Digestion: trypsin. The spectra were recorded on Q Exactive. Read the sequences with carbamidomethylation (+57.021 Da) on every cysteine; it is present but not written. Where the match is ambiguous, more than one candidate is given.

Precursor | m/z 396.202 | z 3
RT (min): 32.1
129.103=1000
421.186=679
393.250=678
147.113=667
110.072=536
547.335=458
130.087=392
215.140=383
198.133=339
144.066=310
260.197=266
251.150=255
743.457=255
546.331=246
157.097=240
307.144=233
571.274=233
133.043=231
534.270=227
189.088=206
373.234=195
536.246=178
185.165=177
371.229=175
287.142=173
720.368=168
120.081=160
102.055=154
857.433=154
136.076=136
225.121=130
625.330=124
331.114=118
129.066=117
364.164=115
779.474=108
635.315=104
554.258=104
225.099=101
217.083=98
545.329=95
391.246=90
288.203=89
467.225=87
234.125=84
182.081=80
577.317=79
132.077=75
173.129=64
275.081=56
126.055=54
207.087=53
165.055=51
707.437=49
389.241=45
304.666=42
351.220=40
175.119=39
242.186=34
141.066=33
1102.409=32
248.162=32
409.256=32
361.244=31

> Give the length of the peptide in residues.
It contains 11 residues.

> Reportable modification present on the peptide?
Nope.

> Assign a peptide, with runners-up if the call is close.
DTIHSVLGGCK
Match confidence: very high, 99%

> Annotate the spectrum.
y1 +K 147.113; y2 +C 307.144; y3 +G 364.164; y4 +G 421.186; y5 +L 534.270; y7 +SV 720.368; y8 +H 857.433; b2 +DT 217.083; b4 +IH 467.225; b5 +S 554.258; y1-H2O 129.103; y1-NH3 130.087; b5-H2O 536.246; b6-H2O 635.315; a2 189.088; int. GGC 275.081; imm(H) 110.072; imm(C(cam)) 133.043

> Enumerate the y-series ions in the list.
y1, y2, y3, y4, y5, y7 and y8.

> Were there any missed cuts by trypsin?
None present.